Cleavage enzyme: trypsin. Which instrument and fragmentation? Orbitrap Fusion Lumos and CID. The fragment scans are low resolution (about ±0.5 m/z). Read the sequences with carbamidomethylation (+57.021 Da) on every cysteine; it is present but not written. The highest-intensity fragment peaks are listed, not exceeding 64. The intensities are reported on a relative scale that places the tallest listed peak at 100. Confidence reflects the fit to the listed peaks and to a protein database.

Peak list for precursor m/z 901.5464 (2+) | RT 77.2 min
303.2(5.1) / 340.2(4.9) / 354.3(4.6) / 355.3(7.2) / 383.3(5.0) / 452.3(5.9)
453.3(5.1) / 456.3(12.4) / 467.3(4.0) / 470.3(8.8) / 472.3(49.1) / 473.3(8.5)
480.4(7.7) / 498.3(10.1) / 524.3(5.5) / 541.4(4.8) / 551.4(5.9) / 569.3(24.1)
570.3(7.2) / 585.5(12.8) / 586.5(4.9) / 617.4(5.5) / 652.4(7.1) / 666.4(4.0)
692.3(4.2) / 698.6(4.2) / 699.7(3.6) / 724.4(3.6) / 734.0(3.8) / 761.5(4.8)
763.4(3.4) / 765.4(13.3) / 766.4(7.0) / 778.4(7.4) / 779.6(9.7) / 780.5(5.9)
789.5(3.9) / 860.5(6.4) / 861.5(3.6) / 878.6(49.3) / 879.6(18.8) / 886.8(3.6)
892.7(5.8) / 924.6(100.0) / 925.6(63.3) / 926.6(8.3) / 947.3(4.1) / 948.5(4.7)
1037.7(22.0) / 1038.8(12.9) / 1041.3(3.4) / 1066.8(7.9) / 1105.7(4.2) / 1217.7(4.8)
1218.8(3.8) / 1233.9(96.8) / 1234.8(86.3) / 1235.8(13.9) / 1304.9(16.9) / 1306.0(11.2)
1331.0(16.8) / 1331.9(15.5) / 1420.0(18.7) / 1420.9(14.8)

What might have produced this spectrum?
LLGVDAPVLPELLPISR (confidence 99%)

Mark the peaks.
a4 355.3; b4 383.3; a5 470.3; y4 472.3; y4 iso1 473.3; b5-H2O 480.4; b5 498.3; a6 541.4; b6-H2O 551.4; b6 569.3; b6 iso1 570.3; y5 585.5; y5 iso1 586.5; b7 666.4; y6 698.6; b8 765.4; b8 iso1 766.4; y15-H2O(2+) 779.6; b9-H2O 860.5; b9-H2O iso1 861.5; b9 878.6; b9 iso1 879.6; parent-H2O(2+) 892.7; y8 924.6; y8 iso1 925.6; y9 1037.7; y9 iso1 1038.8; b12 1217.7; b12 iso1 1218.8; y11 1233.9; y11 iso1 1234.8; y12 1304.9; y12 iso1 1306.0; b13 1331.0; b13 iso1 1331.9; y13 1420.0; y13 iso1 1420.9

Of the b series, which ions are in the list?
b4, b5, b6, b7, b8, b9, b12 and b13.

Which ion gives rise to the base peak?
m/z 924.6 represents y8, namely the last 8 residues (PELLPISR), charge 1+.

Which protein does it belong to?
Alanine--tRNA ligase (alaS, U1F2J0), residues 328 to 344.